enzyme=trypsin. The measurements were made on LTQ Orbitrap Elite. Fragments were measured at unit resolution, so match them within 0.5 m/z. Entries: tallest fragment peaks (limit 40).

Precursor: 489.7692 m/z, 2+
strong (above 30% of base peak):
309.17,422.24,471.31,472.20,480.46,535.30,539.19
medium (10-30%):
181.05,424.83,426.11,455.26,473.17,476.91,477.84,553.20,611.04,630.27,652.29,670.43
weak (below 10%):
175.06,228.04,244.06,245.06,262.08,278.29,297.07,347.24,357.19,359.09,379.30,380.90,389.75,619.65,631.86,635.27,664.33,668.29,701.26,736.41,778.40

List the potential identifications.
EANEILQR(+6.02) (confidence 0.99)

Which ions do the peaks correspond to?
181.05 y(1)
297.07 b(3)-H2O
309.17 y(2)
389.75 y(6)^2
422.24 y(3)
426.11 b(4)-H2O
480.46 parent-H2O^2
535.30 y(4)
539.19 b(5)-H2O
652.29 b(6)-H2O
664.33 y(5)
670.43 b(6)
778.40 y(6)

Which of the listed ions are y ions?
y1, y2, y3, y4, y5 and y6.

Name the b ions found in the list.
b6.